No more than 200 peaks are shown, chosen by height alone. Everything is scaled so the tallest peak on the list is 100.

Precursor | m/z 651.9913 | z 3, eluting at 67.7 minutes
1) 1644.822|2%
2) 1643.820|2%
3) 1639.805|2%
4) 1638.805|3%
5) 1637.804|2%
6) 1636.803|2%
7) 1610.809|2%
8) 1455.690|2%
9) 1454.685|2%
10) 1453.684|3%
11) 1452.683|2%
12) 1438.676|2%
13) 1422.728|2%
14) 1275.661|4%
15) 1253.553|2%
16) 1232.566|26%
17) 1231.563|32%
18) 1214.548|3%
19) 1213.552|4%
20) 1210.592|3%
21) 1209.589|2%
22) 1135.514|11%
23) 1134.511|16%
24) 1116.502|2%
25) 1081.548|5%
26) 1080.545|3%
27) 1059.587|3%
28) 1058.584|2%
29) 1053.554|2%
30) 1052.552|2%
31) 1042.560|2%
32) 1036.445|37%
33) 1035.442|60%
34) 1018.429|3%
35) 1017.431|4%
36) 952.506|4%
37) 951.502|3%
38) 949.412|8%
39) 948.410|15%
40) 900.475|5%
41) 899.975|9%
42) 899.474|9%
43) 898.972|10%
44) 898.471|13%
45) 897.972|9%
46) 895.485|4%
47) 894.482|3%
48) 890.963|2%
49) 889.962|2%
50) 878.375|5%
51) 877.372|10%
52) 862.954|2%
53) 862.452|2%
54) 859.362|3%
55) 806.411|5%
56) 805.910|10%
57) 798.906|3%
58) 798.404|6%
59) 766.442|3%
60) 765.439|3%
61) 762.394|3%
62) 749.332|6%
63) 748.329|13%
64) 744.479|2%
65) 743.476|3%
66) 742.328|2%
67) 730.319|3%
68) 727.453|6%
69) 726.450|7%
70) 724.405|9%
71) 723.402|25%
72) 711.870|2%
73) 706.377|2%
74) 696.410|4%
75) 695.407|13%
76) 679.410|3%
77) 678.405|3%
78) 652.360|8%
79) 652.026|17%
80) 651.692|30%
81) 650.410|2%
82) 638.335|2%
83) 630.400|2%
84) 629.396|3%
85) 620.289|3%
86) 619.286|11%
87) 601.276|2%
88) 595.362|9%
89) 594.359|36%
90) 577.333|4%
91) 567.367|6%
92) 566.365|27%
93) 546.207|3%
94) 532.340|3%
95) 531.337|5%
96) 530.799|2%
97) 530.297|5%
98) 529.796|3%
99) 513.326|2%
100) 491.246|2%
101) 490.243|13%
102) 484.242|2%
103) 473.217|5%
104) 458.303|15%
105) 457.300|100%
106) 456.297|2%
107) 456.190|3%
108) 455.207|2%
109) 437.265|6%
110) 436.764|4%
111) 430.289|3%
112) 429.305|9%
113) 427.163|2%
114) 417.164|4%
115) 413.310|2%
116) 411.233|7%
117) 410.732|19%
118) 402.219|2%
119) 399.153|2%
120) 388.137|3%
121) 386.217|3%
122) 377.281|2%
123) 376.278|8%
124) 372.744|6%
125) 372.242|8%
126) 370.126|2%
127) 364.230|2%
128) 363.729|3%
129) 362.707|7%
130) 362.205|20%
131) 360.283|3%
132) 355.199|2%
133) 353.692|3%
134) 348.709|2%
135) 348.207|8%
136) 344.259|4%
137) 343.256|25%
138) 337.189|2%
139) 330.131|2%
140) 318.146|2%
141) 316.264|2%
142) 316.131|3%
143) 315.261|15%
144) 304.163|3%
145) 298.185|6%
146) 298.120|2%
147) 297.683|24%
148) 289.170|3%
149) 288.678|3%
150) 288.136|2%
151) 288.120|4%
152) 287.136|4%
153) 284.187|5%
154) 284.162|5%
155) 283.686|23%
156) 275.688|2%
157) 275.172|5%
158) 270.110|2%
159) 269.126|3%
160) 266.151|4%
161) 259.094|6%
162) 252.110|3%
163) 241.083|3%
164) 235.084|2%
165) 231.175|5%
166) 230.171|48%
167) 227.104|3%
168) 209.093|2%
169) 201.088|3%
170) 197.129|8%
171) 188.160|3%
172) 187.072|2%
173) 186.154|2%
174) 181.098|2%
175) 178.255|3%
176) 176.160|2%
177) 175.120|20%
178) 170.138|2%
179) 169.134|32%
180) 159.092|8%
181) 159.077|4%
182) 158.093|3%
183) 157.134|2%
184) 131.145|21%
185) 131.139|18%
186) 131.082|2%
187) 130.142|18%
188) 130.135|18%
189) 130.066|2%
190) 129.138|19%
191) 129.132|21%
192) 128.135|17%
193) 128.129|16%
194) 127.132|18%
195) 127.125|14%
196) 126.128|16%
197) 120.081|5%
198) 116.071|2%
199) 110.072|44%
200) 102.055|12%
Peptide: (tmt)-INHEPVSAEEEWER (confidence 99%)
Elemental formula: C82[13C]4H129N22[15N]O29
Error: +4.6 ppm
Explained intensity: 74%
Bond coverage: 13 of 13
Organism: Desulfitobacterium hafniense
Neutral mass: 1952.952 Da
Order not shown by the fragments: none
Interpreted peaks:
| m/z | ion |
|---|---|
| 457.30 | b2 |
| 1035.44 | y8 |
| 230.17 | intact tag |
| 110.07 | imm(H) |
| 1036.45 | y8 isotope |
| 594.36 | b3 |
| 1231.56 | y10 |
| 169.13 | internal PV-CO |
| 566.37 | a3 |
| 1232.57 | y10 isotope |
| 343.26 | b1 |
| 723.40 | b4 |
| 297.68 | b3(2+) |
| 129.13 | tag reporter |
| 131.15 | tag reporter |
| 175.12 | y1 |
| 362.21 | b4(2+) |
| 129.14 | tag reporter |
| 410.73 | b5(2+) |
| 127.13 | tag reporter |
| 130.14 | tag reporter |
| 131.14 | tag reporter |
| 130.14 | tag reporter |
| 128.14 | tag reporter |
| 1134.51 | y9 |
| 126.13 | tag reporter |
| 128.13 | tag reporter |
| 315.26 | a1 |
| 948.41 | y7 |
| 458.30 | b2 isotope |
| 127.13 | tag reporter |
| 748.33 | y5 |
| 490.24 | y3 |
| 695.41 | a4 |
| 102.06 | imm(E) |
| 619.29 | y4 |
| 1135.51 | y9 isotope |
| 877.37 | y6 |
| 595.36 | b3 isotope |
| 724.41 | b4 isotope |
| 429.31 | a2 |
| 949.41 | y7 isotope |
| 159.09 | imm(W) |
| 197.13 | internal PV |
| 411.23 | b5(2+) isotope |
| 362.71 | b4(2+) isotope |
| 259.09 | internal EE |
| 567.37 | a3 isotope |
| 749.33 | y5 isotope |
| 298.19 | b3(2+) isotope |
| 231.18 | intact tag isotope |
| 284.16 | internal PVS |
| 878.38 | y6 isotope |
| 473.22 | y3-NH3 |
| 530.30 | b8-H2O(2+) |
| 266.15 | internal PVS-H2O |
| 577.33 | b3-NH3 |
| 159.08 | internal SA |
| 288.12 | internal SAE |
| 1017.43 | y8-H2O |
| 344.26 | b1 isotope |
| 417.16 | internal SAEE |
| 287.14 | y2-NH3 |
| 1213.55 | y10-H2O |
| 696.41 | a4 isotope |
| 241.08 | internal EE-H2O |
| 316.13 | internal EW |
| 859.36 | y6-H2O |
| 252.11 | internal NH |
| 1018.43 | y8-H2O isotope |
| 1059.59 | b8-H2O |
| 388.14 | internal EEE |
| 158.09 | y1-NH3 |
| 288.68 | b3-H2O(2+) |
| 304.16 | y2 |
| 620.29 | y4 isotope |
| 289.17 | b3-NH3(2+) |
| 1214.55 | y10-H2O isotope |
| 730.32 | y5-H2O |
| 227.10 | internal EP |
| 353.69 | b4-NH3(2+) |
| 201.09 | internal AE |
| 402.22 | b5-NH3(2+) |
| 170.14 | internal PV-CO isotope |
| 316.26 | a1 isotope |
| 131.08 | internal SA-CO |
| 209.09 | internal EP-H2O |
| 530.80 | b8-H2O(2+) isotope |
| 330.13 | internal AEE |
| 706.38 | b4-NH3 |
| 355.20 | internal PVSA |
| 288.14 | internal EW-CO |
| 298.12 | internal EW-H2O |
| 491.25 | y3 isotope |
| 484.24 | internal PVSAE |
| 601.28 | y4-H2O |
| 370.13 | internal EEE-H2O |
| 270.11 | internal SAE-H2O |
| 1116.50 | y9-H2O |

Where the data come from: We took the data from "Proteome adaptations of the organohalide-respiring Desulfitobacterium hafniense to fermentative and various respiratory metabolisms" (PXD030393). Source organism: Desulfitobacterium hafniense DCB-2. Recorded for this sample: strain: DCB-2; material: cells; extract: OFF-Gel peptide fraction; fraction: 02. Peptides were generated by digestion with trypsin. Instrument: Orbitrap Fusion Lumos, HCD.